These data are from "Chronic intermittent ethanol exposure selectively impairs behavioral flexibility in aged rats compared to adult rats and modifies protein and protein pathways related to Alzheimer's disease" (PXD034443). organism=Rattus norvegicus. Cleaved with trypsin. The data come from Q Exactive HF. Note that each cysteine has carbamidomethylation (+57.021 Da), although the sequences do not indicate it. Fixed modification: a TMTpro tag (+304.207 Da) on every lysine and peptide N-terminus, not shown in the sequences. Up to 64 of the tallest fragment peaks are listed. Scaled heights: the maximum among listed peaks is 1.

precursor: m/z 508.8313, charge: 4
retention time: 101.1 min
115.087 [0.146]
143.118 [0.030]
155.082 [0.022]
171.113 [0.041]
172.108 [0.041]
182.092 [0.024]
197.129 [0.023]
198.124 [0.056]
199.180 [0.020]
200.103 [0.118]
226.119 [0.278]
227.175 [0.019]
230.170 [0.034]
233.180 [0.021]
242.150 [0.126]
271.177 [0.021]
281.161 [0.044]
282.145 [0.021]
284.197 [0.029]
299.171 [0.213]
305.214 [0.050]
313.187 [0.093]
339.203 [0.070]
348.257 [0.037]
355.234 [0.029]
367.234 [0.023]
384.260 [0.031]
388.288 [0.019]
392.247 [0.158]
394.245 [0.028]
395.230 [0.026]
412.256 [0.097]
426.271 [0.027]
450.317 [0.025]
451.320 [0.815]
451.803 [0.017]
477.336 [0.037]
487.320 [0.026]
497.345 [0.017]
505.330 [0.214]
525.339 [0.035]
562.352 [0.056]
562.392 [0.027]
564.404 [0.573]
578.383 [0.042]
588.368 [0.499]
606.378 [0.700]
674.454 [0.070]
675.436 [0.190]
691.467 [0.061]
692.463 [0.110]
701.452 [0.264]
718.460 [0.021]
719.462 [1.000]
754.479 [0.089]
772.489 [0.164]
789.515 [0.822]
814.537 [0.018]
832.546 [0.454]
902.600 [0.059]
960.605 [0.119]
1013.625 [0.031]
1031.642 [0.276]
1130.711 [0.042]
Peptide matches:
1) SLTLLQAVLPQIK (99%)
PTMs: only the fixed ones
Theoretical neutral mass: 2031.2953 Da
Backbone bonds with an ion: 12 of 12
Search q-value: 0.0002
Protein: Rho GTPase-activating protein 44 (Arhgap44, F1LQX4)
Position in protein: 229-241
Neutral mass: 2031.296 Da
Stretches of unproven order: none
Fragment assignments: 719.462 b4+, 789.515 y4+, 451.320 y1+, 606.378 b3+, 564.404 y2+, 588.368 b3-H2O+, 832.546 b5+, 226.119 int. PQ, 1031.642 b7+, 701.452 b4-H2O+, 505.330 b2+, 299.171 int. QAV, 675.436 y3-NH3+, 772.489 y4-NH3+, 392.247 b1+, 242.150 int. LQ, 960.605 b6+, 200.103 int. QA, 692.463 y3+, 412.256 int. LQAV, 313.187 int. LQA, 339.203 int. LPQ, 674.454 y3-H2O+, 691.467 a4+, 902.600 y5+, 198.124 int. PQ-CO, 305.214 cleaved tag, 578.383 a3+, 1130.711 b8+, 171.113 int. AV, 172.108 int. QA-CO, 477.336 a2+, 1013.625 b7-H2O+, 143.118 int. AV-CO, 355.234 int. LLQ, 284.197 int. AVL, 426.271 int. LLQA, 487.320 b2-H2O+, 199.180 int. LL-CO, 227.175 int. LL, 814.537 b5-H2O+, 451.803 y5++